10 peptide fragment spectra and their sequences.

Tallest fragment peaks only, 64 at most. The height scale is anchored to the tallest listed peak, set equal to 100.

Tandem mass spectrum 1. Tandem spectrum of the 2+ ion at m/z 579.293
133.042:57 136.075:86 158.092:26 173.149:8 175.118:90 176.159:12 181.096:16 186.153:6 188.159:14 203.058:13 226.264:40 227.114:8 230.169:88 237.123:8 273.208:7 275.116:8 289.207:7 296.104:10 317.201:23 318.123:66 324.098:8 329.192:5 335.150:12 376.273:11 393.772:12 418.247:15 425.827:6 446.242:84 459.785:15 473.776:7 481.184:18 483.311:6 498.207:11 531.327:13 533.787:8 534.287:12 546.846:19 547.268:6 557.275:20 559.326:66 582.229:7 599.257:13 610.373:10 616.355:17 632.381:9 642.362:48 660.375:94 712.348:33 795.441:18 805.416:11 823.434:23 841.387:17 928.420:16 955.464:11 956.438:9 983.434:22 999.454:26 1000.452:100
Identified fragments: y1 +R = 175.118 | y2 +C[Carbamidomethyl] = 335.150 | y3 +Y = 498.207 | y4 +T = 599.257 | y5 +I = 712.348 | y6 +E = 841.387 | b1 +[TMT6plex]-S = 317.201 | b2 +E = 446.242 | b3 +I = 559.326 | b4 +T = 660.375 | b5 +Y = 823.434 | y1-NH3 = 158.092 | y2-NH3 = 318.123 | y3-NH3 = 481.184 | y4-NH3 = 582.229 | b4-H2O = 642.362 | a1 = 289.207 | a2 = 418.247 | a3 = 531.327 | a4 = 632.381 | a5 = 795.441 | internal-YC[Carbamidomethyl]-CO = 296.104 | internal-YC[Carbamidomethyl] = 324.098 | imm(C(cam)) = 133.042 | imm(Y) = 136.075 | whole tag = 230.169
Peptide: [TMT6plex]-SEITYC[Carbamidomethyl]R [almost certain]

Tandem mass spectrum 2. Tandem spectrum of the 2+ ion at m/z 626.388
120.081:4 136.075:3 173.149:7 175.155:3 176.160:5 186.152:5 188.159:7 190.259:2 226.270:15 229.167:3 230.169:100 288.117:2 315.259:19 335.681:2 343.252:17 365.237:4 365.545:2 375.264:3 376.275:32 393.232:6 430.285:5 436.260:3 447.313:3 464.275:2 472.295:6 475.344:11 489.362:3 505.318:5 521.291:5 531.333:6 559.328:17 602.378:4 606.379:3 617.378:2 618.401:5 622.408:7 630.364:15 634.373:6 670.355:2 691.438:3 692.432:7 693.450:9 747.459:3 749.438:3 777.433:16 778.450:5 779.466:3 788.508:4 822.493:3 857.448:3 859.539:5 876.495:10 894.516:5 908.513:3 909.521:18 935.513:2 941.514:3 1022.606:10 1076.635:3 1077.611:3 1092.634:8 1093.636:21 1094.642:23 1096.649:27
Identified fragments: y1 +K[TMT6plex] = 376.275 | y2 +V = 475.344 | y3 +F = 622.408 | y4 +A = 693.450 | y5 +E = 822.493 | y6 +S = 909.521 | b1 +[TMT6plex]-I = 343.252 | b2 +S = 430.285 | b3 +E = 559.328 | b4 +A = 630.364 | b5 +F = 777.433 | b6 +V = 876.495 | a1 = 315.259 | a3 = 531.333 | a5 = 749.438 | precursor-H2O²⁺ = 617.378 | internal-SEA = 288.117 | imm(F) = 120.081 | whole tag = 230.169
Peptide: [TMT6plex]-ISEAFVK[TMT6plex] [almost certain]

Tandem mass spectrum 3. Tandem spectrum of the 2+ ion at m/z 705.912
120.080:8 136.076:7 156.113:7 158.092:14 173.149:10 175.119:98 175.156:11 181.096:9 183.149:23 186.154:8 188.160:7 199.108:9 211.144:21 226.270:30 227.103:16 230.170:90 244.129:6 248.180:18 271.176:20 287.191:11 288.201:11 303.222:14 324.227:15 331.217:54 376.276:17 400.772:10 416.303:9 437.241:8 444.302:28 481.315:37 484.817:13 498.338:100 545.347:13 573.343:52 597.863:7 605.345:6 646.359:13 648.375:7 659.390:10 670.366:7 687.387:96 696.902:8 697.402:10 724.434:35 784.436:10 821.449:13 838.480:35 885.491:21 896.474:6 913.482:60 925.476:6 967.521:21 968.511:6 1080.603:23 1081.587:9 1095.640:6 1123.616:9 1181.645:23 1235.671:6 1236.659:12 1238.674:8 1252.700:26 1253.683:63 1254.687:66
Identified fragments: y1 +R = 175.119 | y2 +L = 288.201 | y4 +PL = 498.338 | y6 +PE = 724.434 | y7 +N = 838.480 | y8 +E = 967.521 | y9 +L = 1080.603 | b1 +[TMT6plex]-T = 331.217 | b2 +L = 444.302 | b3 +E = 573.343 | b4 +N = 687.387 | b5 +P = 784.436 | b6 +E = 913.482 | b8 +PL = 1123.616 | y1-NH3 = 158.092 | y2-NH3 = 271.176 | y4-NH3 = 481.315 | y7-NH3 = 821.449 | b4-NH3 = 670.366 | a1 = 303.222 | a2 = 416.303 | a3 = 545.347 | a4 = 659.390 | a6 = 885.491 | precursor-H2O²⁺ = 696.902 | precursor-NH3²⁺ = 697.402 | internal-PL-CO = 183.149 | internal-PE-CO = 199.108 | internal-PL = 211.144 | internal-PE = 227.103 | internal-PLL = 324.227 | internal-PEPL = 437.241 | whole tag = 230.170
Peptide: [TMT6plex]-TLENPEPLLR [almost certain]

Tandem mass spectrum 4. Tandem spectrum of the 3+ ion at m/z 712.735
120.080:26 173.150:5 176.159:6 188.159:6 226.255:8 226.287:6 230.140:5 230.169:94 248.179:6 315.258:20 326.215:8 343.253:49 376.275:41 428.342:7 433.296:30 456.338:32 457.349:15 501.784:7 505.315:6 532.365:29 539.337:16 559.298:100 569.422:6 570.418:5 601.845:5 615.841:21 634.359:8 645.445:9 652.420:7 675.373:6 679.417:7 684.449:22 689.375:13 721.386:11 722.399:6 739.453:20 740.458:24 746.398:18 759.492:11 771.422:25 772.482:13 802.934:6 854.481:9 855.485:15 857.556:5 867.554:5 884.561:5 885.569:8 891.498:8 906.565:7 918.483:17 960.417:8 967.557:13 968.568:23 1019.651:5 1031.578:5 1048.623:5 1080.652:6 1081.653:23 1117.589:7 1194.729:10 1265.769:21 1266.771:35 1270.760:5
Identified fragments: y1 +K[TMT6plex] = 376.275 | y2 +E = 505.315 | y3 +E = 634.359 | y4 +S = 721.386 | y6 +GL = 891.498 | b5 = 771.422 | b6 +F = 918.483 | b7 +I = 1031.578 | imm(F) = 120.080 | whole tag = 230.169
Peptide: [TMT6plex]-QVQADFITLGLSEEK[TMT6plex] [highly likely]

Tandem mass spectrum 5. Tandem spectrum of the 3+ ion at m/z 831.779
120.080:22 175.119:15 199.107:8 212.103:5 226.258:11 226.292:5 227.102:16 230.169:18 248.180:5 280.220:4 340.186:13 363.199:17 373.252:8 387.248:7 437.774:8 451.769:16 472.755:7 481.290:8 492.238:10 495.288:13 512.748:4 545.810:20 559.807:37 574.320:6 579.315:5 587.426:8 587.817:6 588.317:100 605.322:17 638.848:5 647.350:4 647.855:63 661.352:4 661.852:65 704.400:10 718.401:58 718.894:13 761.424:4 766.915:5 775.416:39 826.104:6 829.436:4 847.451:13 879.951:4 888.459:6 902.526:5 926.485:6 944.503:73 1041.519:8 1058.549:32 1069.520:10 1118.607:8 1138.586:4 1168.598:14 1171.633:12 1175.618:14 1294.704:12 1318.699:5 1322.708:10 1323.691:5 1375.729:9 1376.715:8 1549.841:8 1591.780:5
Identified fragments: y1 +R = 175.119 | y3 +TS = 363.199 | y4 +E = 492.238 | y5 +L = 605.322 | y6 +L = 718.401 | y7 +E = 847.451 | y8 +P = 944.503 | y8²⁺ = 472.755 | y9 +N = 1058.549 | y10 +L = 1171.633 | y11 +F = 1318.699 | y12 +G = 1375.729 | y14 +SE = 1591.780 | b1 +[TMT6plex]-K[TMT6plex] = 587.426 | b3²⁺ +GE = 387.248 | b4 +E = 902.526 | b4²⁺ = 451.769 | b5²⁺ +S = 495.288 | b6 +E = 1118.607 | b6²⁺ = 559.807 | b7 +G = 1175.618 | b7²⁺ = 588.317 | b8 +F = 1322.708 | b8²⁺ = 661.852 | b10 +LN = 1549.841 | b10²⁺ = 775.416 | b12²⁺ +PE = 888.459 | y7-H2O = 829.436 | y8-H2O = 926.485 | y9-NH3 = 1041.519 | b7-H2O²⁺ = 579.315 | b10-NH3²⁺ = 766.915 | b12-NH3²⁺ = 879.951 | a8 = 1294.704 | precursor-NH3³⁺ = 826.104 | internal-PE-CO = 199.107 | internal-NP = 212.103 | internal-PE = 227.102 | internal-PEL = 340.186 | imm(F) = 120.080 | whole tag = 230.169
Peptide: [TMT6plex]-K[TMT6plex]GEESEGFLNPELLETSR [almost certain]

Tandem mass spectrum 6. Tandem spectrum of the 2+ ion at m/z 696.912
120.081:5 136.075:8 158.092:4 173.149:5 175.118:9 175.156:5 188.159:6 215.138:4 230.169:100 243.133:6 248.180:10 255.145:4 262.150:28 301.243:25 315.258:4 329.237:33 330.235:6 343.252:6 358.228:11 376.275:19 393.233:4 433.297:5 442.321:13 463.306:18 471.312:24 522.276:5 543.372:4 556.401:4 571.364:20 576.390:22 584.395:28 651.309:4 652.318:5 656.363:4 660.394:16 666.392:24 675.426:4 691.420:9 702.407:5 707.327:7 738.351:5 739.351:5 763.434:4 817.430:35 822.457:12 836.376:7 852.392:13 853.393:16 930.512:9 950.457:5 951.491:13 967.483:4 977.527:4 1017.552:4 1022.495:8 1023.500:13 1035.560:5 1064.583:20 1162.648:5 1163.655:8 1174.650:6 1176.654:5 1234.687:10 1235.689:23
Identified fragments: y1 +K[TMT6plex] = 376.275 | y2 +S = 463.306 | y3 +I = 576.390 | y4 +D = 691.420 | y5 +M = 822.457 | y6 +E = 951.491 | y7 +L = 1064.583 | b1 +[TMT6plex]-V = 329.237 | b2 +L = 442.321 | b3 +E = 571.364 | b4 +M = 702.407 | b5 +D = 817.430 | b6 +I = 930.512 | b7 +S = 1017.552 | a1 = 301.243 | a3 = 543.372 | whole tag = 230.169
Peptide: [TMT6plex]-VLEMDISK[TMT6plex] [almost certain]

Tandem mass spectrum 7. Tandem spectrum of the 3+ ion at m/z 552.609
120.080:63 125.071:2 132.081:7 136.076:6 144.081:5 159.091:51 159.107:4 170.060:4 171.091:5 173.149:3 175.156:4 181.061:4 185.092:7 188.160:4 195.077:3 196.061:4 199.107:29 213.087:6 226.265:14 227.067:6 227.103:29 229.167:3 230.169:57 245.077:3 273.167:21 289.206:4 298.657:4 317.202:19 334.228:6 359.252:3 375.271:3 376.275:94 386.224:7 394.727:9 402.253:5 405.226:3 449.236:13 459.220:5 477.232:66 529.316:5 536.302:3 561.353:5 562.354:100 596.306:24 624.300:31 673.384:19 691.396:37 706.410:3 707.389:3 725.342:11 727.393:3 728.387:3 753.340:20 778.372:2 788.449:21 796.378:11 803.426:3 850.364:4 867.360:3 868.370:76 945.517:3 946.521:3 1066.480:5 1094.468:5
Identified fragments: y1 +K[TMT6plex] = 376.275 | y2 +W = 562.354 | y3 +E = 691.396 | y4 +P = 788.449 | y4²⁺ = 394.727 | b1 +[TMT6plex]-S = 317.202 | b2 +C[Carbamidomethyl] = 477.232 | b3 +F = 624.300 | b4 +E = 753.340 | b5 +D = 868.370 | b7 +PE = 1094.468 | y1-NH3 = 359.252 | y2-NH3²⁺ = 273.167 | y3-H2O = 673.384 | b2-H2O = 459.220 | b5-H2O = 850.364 | a1 = 289.206 | a2 = 449.236 | a3 = 596.306 | internal-DP-CO = 185.092 | internal-PE-CO = 199.107 | internal-DP = 213.087 | internal-ED-H2O = 227.067 | internal-PE = 227.103 | internal-ED = 245.077 | imm(F) = 120.080 | imm(W) = 159.091 | whole tag = 230.169
Peptide: [TMT6plex]-SC[Carbamidomethyl]FEDPEWK[TMT6plex] [almost certain]

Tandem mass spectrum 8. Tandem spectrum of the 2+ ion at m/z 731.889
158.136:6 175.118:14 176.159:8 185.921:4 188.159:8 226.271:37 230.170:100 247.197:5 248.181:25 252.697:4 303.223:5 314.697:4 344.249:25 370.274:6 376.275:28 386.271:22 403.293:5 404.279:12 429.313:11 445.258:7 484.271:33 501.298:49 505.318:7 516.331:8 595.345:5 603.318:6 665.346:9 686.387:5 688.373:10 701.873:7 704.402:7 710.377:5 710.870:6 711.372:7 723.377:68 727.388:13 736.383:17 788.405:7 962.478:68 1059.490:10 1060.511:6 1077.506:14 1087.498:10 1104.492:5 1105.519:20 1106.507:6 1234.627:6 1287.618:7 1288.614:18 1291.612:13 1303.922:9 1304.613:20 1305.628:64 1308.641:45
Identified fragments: y1 +K[TMT6plex] = 376.275 | y2 +E = 505.318 | y3 +C[Carbamidomethyl] = 665.346 | y4 +A = 736.383 | y6 +PE = 962.478 | y7 +D = 1077.506 | b1 +[TMT6plex]-R = 386.271 | b2 +D = 501.298 | b4 +PE = 727.388 | b7 +AC[Carbamidomethyl]E = 1087.498 | y7-H2O = 1059.490 | b2-NH3 = 484.271 | precursor-NH3²⁺ = 723.377 | whole tag = 230.170
Peptide: [TMT6plex]-RDPEAC[Carbamidomethyl]EK[TMT6plex] [almost certain]

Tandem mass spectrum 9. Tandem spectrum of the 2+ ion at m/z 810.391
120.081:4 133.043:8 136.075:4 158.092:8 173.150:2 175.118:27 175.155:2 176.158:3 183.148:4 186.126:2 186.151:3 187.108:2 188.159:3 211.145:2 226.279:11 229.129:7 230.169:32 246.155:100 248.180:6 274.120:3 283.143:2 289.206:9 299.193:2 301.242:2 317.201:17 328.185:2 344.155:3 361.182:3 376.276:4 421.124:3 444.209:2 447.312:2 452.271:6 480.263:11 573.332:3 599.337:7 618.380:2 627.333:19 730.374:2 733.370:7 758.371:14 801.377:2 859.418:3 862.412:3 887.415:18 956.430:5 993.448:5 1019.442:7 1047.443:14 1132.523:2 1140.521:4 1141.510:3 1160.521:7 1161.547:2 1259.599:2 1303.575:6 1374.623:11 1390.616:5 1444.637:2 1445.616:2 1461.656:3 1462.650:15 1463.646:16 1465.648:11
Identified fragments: y1 +R = 175.118 | y2 +A = 246.155 | y3 +D = 361.182 | y5 +LV = 573.332 | y6 +C[Carbamidomethyl] = 733.370 | y7 +E = 862.412 | y8 +M = 993.448 | y9 +F = 1140.521 | y10 +Y = 1303.575 | b1 +[TMT6plex]-S = 317.201 | b2 +Y = 480.263 | b3 +F = 627.333 | b4 +M = 758.371 | b5 +E = 887.415 | b6 +C[Carbamidomethyl] = 1047.443 | b7 +L = 1160.521 | b8 +V = 1259.599 | b9 +D = 1374.623 | y1-NH3 = 158.092 | y2-NH3 = 229.129 | y3-NH3 = 344.155 | a1 = 289.206 | a2 = 452.271 | a3 = 599.337 | a4 = 730.374 | a5 = 859.418 | precursor-H2O²⁺ = 801.377 | internal-C[Carbamidomethyl]L = 274.120 | internal-LVD = 328.185 | imm(F) = 120.081 | imm(C(cam)) = 133.043 | imm(Y) = 136.075 | whole tag = 230.169
Peptide: [TMT6plex]-SYFMEC[Carbamidomethyl]LVDAR [almost certain]

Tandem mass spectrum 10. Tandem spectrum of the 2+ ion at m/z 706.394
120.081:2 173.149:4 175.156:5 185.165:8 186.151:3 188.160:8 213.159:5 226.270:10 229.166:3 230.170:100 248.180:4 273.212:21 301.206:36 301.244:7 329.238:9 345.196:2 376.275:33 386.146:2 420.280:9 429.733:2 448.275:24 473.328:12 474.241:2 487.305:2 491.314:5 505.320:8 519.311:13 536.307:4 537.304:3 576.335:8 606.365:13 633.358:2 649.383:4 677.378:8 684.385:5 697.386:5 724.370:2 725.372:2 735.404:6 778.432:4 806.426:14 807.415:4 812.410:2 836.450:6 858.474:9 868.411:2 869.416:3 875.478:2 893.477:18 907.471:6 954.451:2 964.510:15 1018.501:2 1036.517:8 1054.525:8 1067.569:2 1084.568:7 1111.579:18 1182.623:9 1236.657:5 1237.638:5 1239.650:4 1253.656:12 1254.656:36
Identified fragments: y1 +K[TMT6plex] = 376.275 | y2 +E = 505.320 | y3 +T = 606.365 | y4 +E = 735.404 | y5 +T = 836.450 | y6 +G = 893.477 | y7 +A = 964.510 | y8 +F = 1111.579 | b1 +[TMT6plex]-A = 301.206 | b2 +F = 448.275 | b3 +A = 519.311 | b4 +G = 576.335 | b5 +T = 677.378 | b6 +E = 806.426 | b7 +T = 907.471 | b8 +E = 1036.517 | y2-H2O = 487.305 | y6-H2O = 875.478 | y7-NH3²⁺ = 474.241 | b8-H2O = 1018.501 | a1 = 273.212 | a2 = 420.280 | a3 = 491.314 | a5 = 649.383 | a6 = 778.432 | precursor-H2O²⁺ = 697.386 | imm(F) = 120.081 | whole tag = 230.170
Peptide: [TMT6plex]-AFAGTETEK[TMT6plex] [almost certain]

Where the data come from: In terms of species, the sample is from Homo sapiens. Sample details: strain: SaOS-2; material: osteosarcoma cells; tmt mix: MST4 overexpression and empty vector control, three replicates each. Proteolytic enzyme: trypsin. Fragmentation: HCD; instrument: Orbitrap Fusion.